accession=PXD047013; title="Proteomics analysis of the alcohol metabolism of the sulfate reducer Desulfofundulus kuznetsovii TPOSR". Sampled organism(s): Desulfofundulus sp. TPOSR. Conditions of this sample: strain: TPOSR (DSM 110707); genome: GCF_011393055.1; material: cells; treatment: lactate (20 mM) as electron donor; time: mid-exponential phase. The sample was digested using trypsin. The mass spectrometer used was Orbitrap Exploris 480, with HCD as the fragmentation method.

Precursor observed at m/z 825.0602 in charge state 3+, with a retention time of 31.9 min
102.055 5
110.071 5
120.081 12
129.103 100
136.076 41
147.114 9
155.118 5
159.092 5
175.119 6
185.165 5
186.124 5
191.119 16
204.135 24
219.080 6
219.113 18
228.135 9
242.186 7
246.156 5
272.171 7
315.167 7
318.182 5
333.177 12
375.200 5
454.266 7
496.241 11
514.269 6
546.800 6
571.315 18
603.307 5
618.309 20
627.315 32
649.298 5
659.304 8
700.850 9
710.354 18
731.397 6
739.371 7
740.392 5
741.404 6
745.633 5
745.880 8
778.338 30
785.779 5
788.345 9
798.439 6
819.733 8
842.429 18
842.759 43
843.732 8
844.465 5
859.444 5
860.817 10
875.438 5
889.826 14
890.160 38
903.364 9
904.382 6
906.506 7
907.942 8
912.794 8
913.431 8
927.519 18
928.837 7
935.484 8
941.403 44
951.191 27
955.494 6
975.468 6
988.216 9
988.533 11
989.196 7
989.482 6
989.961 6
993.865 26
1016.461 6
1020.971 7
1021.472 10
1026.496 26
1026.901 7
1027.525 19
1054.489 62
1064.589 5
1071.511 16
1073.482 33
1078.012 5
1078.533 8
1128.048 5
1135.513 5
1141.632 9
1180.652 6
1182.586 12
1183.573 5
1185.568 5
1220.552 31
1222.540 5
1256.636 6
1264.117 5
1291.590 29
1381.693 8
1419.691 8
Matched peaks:
| m/z | ion |
|---|---|
| 147.114 | y1 |
| 204.135 | y2 |
| 333.177 | y3 |
| 496.241 | y4 |
| 659.304 | y5 |
| 788.345 | y6 |
| 1016.461 | y8 |
| 1073.482 | y9 |
| 1220.552 | y10 |
| 1291.590 | y11 |
| 1419.691 | y12 |
| 710.354 | y12++ |
| 1020.971 | y17++ |
| 649.298 | b5 |
| 778.338 | b6 |
| 941.403 | b7 |
| 1054.489 | b8 |
| 1182.586 | b9 |
| 627.315 | b10++ |
| 700.850 | b11++ |
| 907.942 | b15++ |
| 1135.513 | b18++ |
| 129.103 | y1-H2O |
| 186.124 | y2-H2O |
| 315.167 | y3-H2O |
| 618.309 | b10-H2O++ |
| 1026.496 | a8 |
| 318.182 | internal-FGL |
| 102.055 | Imm-E |
| 120.081 | Imm-F |
| 136.076 | Imm-Y |
| 1021.472 | y17++ 13C |
Match: FRESEEYIKAFGLDEYYEGK (firm)
Chemical formula: C114H161N25O37
Mass error: +4.1 ppm
Intensity explained: 51%
Bonds covered: 15 of 19
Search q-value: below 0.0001